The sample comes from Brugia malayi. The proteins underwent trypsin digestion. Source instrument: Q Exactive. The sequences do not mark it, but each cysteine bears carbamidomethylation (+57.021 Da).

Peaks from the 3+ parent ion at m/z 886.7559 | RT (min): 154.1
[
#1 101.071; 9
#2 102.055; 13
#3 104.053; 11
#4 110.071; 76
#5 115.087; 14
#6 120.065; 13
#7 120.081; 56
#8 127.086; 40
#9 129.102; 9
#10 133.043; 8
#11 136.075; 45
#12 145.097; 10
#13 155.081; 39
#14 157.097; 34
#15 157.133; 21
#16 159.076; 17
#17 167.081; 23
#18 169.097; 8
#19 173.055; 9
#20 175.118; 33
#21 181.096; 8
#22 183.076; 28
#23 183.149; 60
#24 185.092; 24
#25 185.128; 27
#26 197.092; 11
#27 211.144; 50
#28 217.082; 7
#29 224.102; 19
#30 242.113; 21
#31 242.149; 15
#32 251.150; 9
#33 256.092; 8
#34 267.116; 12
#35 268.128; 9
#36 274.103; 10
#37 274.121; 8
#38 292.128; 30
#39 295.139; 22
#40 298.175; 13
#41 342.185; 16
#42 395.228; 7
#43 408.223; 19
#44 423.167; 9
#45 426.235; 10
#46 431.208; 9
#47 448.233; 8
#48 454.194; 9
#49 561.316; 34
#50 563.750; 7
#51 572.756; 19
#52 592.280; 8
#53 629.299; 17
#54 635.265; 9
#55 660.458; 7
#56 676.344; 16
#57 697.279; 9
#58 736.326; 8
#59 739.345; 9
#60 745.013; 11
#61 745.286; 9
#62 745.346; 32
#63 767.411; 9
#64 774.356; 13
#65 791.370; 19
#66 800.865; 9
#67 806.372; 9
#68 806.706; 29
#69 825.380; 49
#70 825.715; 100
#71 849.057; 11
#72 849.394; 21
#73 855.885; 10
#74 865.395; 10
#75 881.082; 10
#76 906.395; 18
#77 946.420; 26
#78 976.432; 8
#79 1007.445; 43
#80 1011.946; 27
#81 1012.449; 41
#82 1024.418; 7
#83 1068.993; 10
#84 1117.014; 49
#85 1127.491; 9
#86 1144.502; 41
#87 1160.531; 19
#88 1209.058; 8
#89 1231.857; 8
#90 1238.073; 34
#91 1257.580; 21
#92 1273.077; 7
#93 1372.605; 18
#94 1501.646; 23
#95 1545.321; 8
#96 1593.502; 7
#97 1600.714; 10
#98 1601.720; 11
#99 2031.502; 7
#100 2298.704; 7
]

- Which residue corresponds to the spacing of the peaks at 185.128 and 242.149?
  The residue mass of glycine (G) is 57.021, which matches the gap of 57.021.

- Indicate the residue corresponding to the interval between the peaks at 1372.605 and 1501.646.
  Observed 129.041, residue mass 129.043, matched to glutamate (E).

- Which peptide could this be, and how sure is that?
  IAGPSPIMYQVEDIHTN[Deamidated]DDLCIR
Confidence in the match: 99%
Other possibilities: none close

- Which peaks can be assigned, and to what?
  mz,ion
175.12,y1
448.23,y3
561.32,y4
676.34,y5
791.37,y6
906.40,y7
1007.45,y8
1144.50,y9
572.76,y9^2+
1257.58,y10
629.30,y10^2+
1372.61,y11
1501.65,y12
1600.71,y13
800.87,y13^2+
946.42,y15^2+
1011.95,y16^2+
1117.01,y18^2+
1160.53,y19^2+
1209.06,y20^2+
806.37,y20^3+
825.38,y21^3+
1273.08,y22^2+
849.06,y22^3+
185.13,b2
242.15,b3
426.24,b5
767.41,b8
431.21,y3-NH3
563.75,y9-H2O^2+
855.89,y14-H2O^2+
408.22,b5-H2O
157.13,a2
881.08,precursor-NH3^3+
224.10,internal GPS-H2O
242.11,internal GPS
298.18,internal SPI
342.19,internal PIM
395.23,internal PSPI
423.17,internal MYQ
101.07,immonium Q
102.06,immonium E
104.05,immonium M
110.07,immonium H
133.04,immonium C(cam)
136.08,immonium Y
825.72,y21^3+ 13C
849.39,y22^3+ 13C
1012.45,y16^2+ 13C
1601.72,y13 13C